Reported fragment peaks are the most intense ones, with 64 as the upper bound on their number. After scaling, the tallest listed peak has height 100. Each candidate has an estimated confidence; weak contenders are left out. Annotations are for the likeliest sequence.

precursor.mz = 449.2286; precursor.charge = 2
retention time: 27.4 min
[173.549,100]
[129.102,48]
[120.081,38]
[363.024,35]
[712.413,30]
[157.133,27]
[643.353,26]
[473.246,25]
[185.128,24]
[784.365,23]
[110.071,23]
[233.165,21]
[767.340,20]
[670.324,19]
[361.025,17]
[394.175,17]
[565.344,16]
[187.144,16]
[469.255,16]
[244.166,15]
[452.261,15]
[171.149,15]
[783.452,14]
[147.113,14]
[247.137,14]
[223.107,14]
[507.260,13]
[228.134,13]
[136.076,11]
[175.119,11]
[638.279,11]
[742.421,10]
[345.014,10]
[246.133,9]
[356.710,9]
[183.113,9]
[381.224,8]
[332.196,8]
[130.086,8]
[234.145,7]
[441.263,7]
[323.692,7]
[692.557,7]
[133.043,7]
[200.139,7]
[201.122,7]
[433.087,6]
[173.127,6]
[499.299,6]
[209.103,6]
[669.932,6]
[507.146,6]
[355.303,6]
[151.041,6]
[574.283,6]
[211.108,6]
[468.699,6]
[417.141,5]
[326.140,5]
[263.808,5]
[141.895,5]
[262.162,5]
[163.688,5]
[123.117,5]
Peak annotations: y(1)-18 at 129.102; y(6) at 784.365; y(6)-17 at 767.340; y(5) at 670.324; y(3) at 394.175; y(1) at 147.113; y(4) at 507.260; b(2) at 228.134; imm. Y at 136.076; y(1)-17 at 130.086; y(2) at 234.145; imm. C(cam) at 133.043; a(2) at 200.139; b(2)-17 at 211.108
Best hit: INYLC[+57.0215]SK
ID confidence: 0.99
Not ruled out: n/a
Modified residues: carbamidomethylation on C5
Monoisotopic mass: 896.4426 Da
Cleavages seen: 6 of 6
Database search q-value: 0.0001
Order not shown by the fragments: none
Apparently also in the isolation window: LAFIAHPK (2+, m/z 448.77): b(2) at 185.128; y(2) at 244.166; b(3) at 332.196; y(3) at 381.224; y(4) at 452.261; y(5) at 565.344; y(6) at 712.413; y(7) at 783.452

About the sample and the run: Sample source (organism): Mus musculus. enzyme=trypsin. Acquisition: HCD on Orbitrap Fusion Lumos.